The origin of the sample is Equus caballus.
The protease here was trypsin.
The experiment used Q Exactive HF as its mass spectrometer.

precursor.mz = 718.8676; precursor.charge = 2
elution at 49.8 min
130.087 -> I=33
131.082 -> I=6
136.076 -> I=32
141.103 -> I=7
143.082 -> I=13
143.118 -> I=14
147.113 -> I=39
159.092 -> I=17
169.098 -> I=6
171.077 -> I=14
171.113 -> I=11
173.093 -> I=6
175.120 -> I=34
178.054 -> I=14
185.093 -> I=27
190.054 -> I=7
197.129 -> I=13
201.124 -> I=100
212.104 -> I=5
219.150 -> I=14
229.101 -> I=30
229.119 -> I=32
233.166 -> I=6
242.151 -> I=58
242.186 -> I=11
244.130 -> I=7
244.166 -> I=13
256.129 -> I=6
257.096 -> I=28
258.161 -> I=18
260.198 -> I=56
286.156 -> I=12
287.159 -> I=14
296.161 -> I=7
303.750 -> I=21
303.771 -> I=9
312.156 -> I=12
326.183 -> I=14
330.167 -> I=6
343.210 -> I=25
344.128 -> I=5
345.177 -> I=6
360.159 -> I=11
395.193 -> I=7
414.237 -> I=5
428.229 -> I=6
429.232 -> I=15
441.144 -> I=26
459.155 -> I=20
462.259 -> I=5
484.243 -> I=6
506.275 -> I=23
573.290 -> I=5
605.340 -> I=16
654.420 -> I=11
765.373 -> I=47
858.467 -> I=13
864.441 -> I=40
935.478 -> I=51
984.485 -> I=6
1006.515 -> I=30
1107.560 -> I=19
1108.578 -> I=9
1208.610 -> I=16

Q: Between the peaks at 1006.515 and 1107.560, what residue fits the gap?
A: They sit 101.045 apart, and that matches threonine (T) (residue mass 101.048).

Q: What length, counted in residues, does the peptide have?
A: Length: 13 residues.

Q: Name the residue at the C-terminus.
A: Arginine, symbol R.

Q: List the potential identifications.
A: DITTAAVC[Carbamidomethyl]VYPAR
Conf.: confident, 99%

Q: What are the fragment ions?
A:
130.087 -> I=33 ?
131.082 -> I=6 ?
136.076 -> I=32 Imm-Y
141.103 -> I=7 internal-PA-CO
143.082 -> I=13 internal-AA
143.118 -> I=14 internal-AV-CO
147.113 -> I=39 ?
159.092 -> I=17 ?
169.098 -> I=6 internal-PA
171.077 -> I=14 ?
171.113 -> I=11 internal-AV
173.093 -> I=6 internal-TA
175.120 -> I=34 y1
178.054 -> I=14 ?
185.093 -> I=27 ?
190.054 -> I=7 ?
197.129 -> I=13 ?
201.124 -> I=100 a2
212.104 -> I=5 ?
219.150 -> I=14 ?
229.101 -> I=30 ?
229.119 -> I=32 b2
233.166 -> I=6 ?
242.151 -> I=58 internal-AAV
242.186 -> I=11 ?
244.130 -> I=7 internal-TAA
244.166 -> I=13 ?
256.129 -> I=6 ?
257.096 -> I=28 ?
258.161 -> I=18 ?
260.198 -> I=56 ?
286.156 -> I=12 ?
287.159 -> I=14 ?
296.161 -> I=7 ?
303.750 -> I=21 ?
303.771 -> I=9 ?
312.156 -> I=12 b3-H2O
326.183 -> I=14 y3-NH3
330.167 -> I=6 b3
343.210 -> I=25 y3
344.128 -> I=5 ?
345.177 -> I=6 internal-TTAA
360.159 -> I=11 ?
395.193 -> I=7 ?
414.237 -> I=5 ?
428.229 -> I=6 ?
429.232 -> I=15 ?
441.144 -> I=26 ?
459.155 -> I=20 ?
462.259 -> I=5 ?
484.243 -> I=6 b5-H2O
506.275 -> I=23 y4
573.290 -> I=5 b6
605.340 -> I=16 y5
654.420 -> I=11 ?
765.373 -> I=47 y6
858.467 -> I=13 ?
864.441 -> I=40 y7
935.478 -> I=51 y8
984.485 -> I=6 ?
1006.515 -> I=30 y9
1107.560 -> I=19 y10
1108.578 -> I=9 ?
1208.610 -> I=16 y11

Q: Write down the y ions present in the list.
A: y1, y3, y4, y5, y6, y7, y8, y9, y10 and y11.